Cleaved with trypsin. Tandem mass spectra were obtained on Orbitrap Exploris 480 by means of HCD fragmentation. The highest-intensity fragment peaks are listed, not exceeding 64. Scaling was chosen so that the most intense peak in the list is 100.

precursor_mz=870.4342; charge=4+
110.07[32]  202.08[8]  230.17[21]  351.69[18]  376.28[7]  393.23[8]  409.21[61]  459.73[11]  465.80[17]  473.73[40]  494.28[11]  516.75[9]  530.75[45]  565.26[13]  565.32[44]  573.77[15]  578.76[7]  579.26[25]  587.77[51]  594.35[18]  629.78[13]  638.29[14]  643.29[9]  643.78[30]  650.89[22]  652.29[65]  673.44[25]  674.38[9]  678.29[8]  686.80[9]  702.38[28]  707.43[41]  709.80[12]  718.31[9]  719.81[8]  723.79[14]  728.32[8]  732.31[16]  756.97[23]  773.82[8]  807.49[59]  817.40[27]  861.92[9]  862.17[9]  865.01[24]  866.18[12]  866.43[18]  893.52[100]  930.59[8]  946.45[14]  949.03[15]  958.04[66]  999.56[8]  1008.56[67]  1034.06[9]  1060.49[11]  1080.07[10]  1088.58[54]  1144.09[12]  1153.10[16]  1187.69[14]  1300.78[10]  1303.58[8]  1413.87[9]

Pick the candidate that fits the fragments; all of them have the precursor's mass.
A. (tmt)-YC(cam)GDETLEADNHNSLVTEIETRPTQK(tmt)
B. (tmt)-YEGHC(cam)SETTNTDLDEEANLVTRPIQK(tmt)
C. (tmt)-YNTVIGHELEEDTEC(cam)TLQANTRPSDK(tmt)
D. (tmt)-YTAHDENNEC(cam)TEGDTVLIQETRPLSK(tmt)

The answer is (tmt)-YTAHDENNEC(cam)TEGDTVLIQETRPLSK(tmt), option D. Matched ions (b and y): 2 for A, 2 for B, 2 for C and 33 for D.

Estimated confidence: confident, 99%
Peak assignments: 110.07 -> immonium H | 230.17 -> tag ion | 351.69 -> b4 2+ | 376.28 -> y1 | 393.23 -> b1 | 409.21 -> b5 2+ | 465.80 -> y6 2+ | 473.73 -> b6 2+ | 494.28 -> b2 | 530.75 -> b7 2+ | 565.32 -> b3 | 578.76 -> b8-H2O 2+ | 579.26 -> b8-NH3 2+ | 587.77 -> b8 2+ | 594.35 -> y8 2+ | 643.29 -> b9-H2O 2+ | 643.78 -> b9-NH3 2+ | 650.89 -> y9 2+ | 652.29 -> b9 2+ | 673.44 -> y4 | 674.38 -> a4 | 702.38 -> b4 | 707.43 -> y10 2+ | 723.79 -> b10-NH3 2+ | 732.31 -> b10 2+ | 756.97 -> y11 2+ | 773.82 -> b11-H2O 2+ | 807.49 -> y12 2+ | 817.40 -> b5 | 865.01 -> y13 2+ | 866.18 -> precursor-NH3 4+ | 866.43 -> precursor-NH3 4+ iso1 | 893.52 -> y14 2+ | 930.59 -> y6 | 946.45 -> b6 | 949.03 -> y15-H2O 2+ | 958.04 -> y15 2+ | 999.56 -> y16-H2O 2+ | 1008.56 -> y16 2+ | 1060.49 -> b7 | 1080.07 -> y17-NH3 2+ | 1088.58 -> y17 2+ | 1144.09 -> y18-H2O 2+ | 1153.10 -> y18 2+ | 1187.69 -> y8 | 1300.78 -> y9 | 1303.58 -> b9 | 1413.87 -> y10